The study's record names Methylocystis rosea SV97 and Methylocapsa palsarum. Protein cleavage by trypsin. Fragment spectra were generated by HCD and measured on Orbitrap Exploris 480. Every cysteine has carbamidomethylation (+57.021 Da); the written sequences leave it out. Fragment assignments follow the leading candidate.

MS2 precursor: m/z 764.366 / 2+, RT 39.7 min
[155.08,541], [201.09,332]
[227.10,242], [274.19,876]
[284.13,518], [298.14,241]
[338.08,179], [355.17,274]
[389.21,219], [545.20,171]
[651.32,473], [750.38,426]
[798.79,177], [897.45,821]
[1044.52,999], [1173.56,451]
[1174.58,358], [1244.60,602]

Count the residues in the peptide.
13 residues.

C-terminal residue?
Residue: arginine (R).

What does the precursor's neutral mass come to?
1526.717 Da [(m/z − 1.00728) × 2].

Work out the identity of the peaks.
1044.52 y8
274.19 y2
897.45 y7
1244.60 y10
155.08 b2
284.13 b3
651.32 y5
1173.56 y9
750.38 y6
201.09 int(EA)
355.17 b4
227.10 int(PE)
298.14 int(PEA)
389.21 y3

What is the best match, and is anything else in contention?
GPEAEFFVFDDVR
How sure: 99%

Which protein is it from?
Glutamine synthetase (glnA, A0A3G8M7X7, Methylocystis rosea), residues 129 to 141; the same sequence is also encoded elsewhere (other genes: 1).

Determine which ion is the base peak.
The peak at m/z 1044.52 is y8: the last 8 residues (FFVFDDVR), charge 1+.